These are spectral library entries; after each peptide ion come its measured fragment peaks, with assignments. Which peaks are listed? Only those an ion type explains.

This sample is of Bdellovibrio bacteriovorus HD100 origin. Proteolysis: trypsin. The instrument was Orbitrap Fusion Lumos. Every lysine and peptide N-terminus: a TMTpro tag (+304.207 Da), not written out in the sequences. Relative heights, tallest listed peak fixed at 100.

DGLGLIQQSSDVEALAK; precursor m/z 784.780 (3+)
216.097 3 int(QS)
229.118 3 int(VE)
242.150 6 int(IQ)
257.124 10 int(QQ)
272.087 3 int(SSD-H2O)
290.098 4 int(SSD)
300.155 2 int(VEA)
305.213 3 tag ion
344.145 3 int(DVE)
370.207 4 int(IQQ)
389.166 3 int(SSDV)
418.156 9 int(QSSD)
420.241 8 b1
451.319 67 y1
477.261 5 b2
522.356 94 y2
562.352 5 a3
590.345 18 b3
635.440 37 y3
647.368 35 b4
706.477 29 y4
732.456 12 a5
760.451 100 b5
817.509 6 y5-H2O
835.519 24 y5
845.540 6 a6
873.535 97 b6
934.591 5 y6
973.596 3 a7
1001.593 43 b7
1049.619 3 y7
1129.650 15 b8
1136.649 3 y8
1216.685 6 b9
1223.683 4 y9
1418.744 7 b11
Estimated probability: 0.99

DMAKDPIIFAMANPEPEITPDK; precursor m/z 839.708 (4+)
120.080 7 imm. F
199.107 13 int(TP)
212.102 3 int(NP)
215.138 3 int(IT)
227.102 41 int(PE)
305.214 3 tag ion
317.127 3 int(MAN)
332.202 15 y3²⁺
340.185 15 int(PEI)
341.145 3 int(NPE)
382.726 5 y4²⁺
420.240 5 b1
441.233 12 int(PEIT)
451.319 26 y1
453.196 4 int(PEPE)
527.813 5 b4²⁺
552.316 10 y7²⁺
566.345 11 y2
585.326 61 b5²⁺
633.852 8 b6²⁺
663.398 100 y3
690.394 79 b7²⁺
746.433 5 y4-H2O
746.936 67 b8²⁺
764.445 34 y4
820.470 37 b9²⁺
855.988 60 b10²⁺
877.529 9 y5
921.508 19 b11²⁺
957.027 19 b12²⁺
1006.569 2 y6
1014.048 18 b13²⁺
1054.619 2 b4
1085.612 2 y7-H2O
1103.624 31 y7
1118.585 2 b15-NH3²⁺
1169.646 12 b5
1329.719 3 y9
1379.783 3 b7
1492.861 2 b8
Estimated probability: 0.99

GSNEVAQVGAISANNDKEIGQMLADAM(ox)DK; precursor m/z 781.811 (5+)
200.103 11 int(AQ)
228.134 6 int(QV)
285.155 5 int(QVG)
299.172 5 int(VAQ)
305.214 5 tag ion
317.127 4 int(GQM)
325.196 5 y3-CH4SO²⁺
357.195 8 y3²⁺
449.269 3 b2
451.320 32 y1
545.297 17 b3-H2O
563.312 11 b3
566.348 39 y2
649.386 12 y3-CH4SO
664.360 4 a4
692.354 100 b4
713.380 25 y3
720.418 8 y4-CH4SO
784.417 14 y4
791.422 42 b5
835.452 9 y5-CH4SO
862.458 33 b6
899.445 21 y5
906.484 14 y6-CH4SO
970.489 15 y6
990.519 21 b7
1019.566 7 y7-CH4SO
1083.572 8 y7
1089.584 8 b8
1146.615 4 b9
1214.597 3 y8
1288.160 4 y18²⁺
1399.686 5 y10
Estimated probability: 0.99

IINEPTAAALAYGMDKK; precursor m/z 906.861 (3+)
305.214 20 tag ion
341.182 9 int(PTAA)
390.303 26 a1
412.218 6 int(PTAAA)
418.298 72 b1
442.315 31 y2²⁺
451.319 22 y1
531.382 37 b2
593.854 21 y5²⁺
645.424 31 b3
675.389 20 y6²⁺
710.908 14 y7²⁺
746.473 14 a4
767.449 9 y8²⁺
774.467 100 b4
802.970 6 y9²⁺
803.470 6 y9²⁺ iso1
883.619 20 y2
901.191 9 precursor-NH3³⁺
972.572 8 b6
973.057 17 y13²⁺
998.648 9 y3
1043.605 13 b7
1114.640 15 b8
1129.685 7 y4
1151.147 5 y16²⁺
1151.645 9 y16²⁺ iso1
1185.678 19 b9
1186.704 41 y5
1298.753 10 b10
1349.771 26 y6
1369.801 8 b11
1420.810 27 y7
1533.889 12 y8
1604.920 9 y9
1835.939 5 b15
Estimated probability: 0.99